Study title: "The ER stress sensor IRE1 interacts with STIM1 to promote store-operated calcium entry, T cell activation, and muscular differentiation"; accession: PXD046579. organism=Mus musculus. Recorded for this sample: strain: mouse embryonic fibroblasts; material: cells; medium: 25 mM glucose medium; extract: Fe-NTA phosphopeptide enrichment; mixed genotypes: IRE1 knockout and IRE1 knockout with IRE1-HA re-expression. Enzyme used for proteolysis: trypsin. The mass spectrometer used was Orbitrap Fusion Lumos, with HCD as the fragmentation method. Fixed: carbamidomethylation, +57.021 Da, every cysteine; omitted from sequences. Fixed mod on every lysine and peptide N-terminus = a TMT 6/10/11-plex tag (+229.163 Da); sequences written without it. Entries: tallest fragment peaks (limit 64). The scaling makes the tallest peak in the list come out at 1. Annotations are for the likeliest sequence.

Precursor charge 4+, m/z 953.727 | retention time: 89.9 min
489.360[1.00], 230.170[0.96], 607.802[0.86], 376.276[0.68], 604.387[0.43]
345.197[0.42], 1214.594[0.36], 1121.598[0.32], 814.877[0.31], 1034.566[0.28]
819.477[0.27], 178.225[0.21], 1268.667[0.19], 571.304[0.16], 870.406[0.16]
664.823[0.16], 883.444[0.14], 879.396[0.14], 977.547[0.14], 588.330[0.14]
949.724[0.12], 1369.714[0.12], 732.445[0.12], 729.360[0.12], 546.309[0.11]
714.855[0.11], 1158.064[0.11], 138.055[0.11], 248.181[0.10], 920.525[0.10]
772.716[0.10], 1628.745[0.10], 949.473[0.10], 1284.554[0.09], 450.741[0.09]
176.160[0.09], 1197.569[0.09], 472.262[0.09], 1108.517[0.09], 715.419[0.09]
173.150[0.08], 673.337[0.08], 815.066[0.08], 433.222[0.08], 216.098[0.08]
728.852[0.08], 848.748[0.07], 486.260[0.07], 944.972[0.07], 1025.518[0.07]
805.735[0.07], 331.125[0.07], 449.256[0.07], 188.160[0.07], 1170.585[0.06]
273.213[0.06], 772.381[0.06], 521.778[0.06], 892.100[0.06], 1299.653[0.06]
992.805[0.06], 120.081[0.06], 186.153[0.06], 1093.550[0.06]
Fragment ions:
376.276,y1 +K
489.360,y2 +I
604.387,y3 +D
732.445,y4 +Q
819.477,y5 +S
920.525,y6 +T
977.547,y7 +G
1034.566,y8 +G
1121.598,y9 +S
1268.667,y10 +F
1369.714,y11 +T
1299.653,y20++
345.197,b1 +D
588.330,b3 +SR
450.741,b6++ +PSQ
486.260,b7++ +A
521.778,b8++ +A
1214.594,b10 +GD
607.802,b10++
664.823,b11++ +N
728.852,b12++ +Q
1628.745,b14 +GD
814.877,b14++
879.396,b15++ +E
1093.550,b17++ +AK
729.360,b17+++
1158.064,b18++ +E
772.381,b18+++
815.066,b19+++ +Q
848.748,b20+++ +T
1108.517,b28+++
715.419,y4-NH3
571.304,b3-NH3
883.444,b6-NH3
1025.518,b8-NH3
1197.569,b10-NH3
949.473,precursor-NH3++++
216.098,internal SQ
331.125,internal SQD
120.081,F immonium
230.170,whole tag
772.716,b18+++ iso1
949.724,precursor-NH3++++ iso1
Candidates:
  DSRPSQAAGDNQGDEAKEQTFSGGTSQDIK (99%)
Calculated monoisotopic mass: 3810.8865 Da
Intensity explained: 83%
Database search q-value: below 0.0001
Protein: Thyroid hormone receptor-associated protein 3 (Thrap3, Q569Z6)
Position in protein: 186-215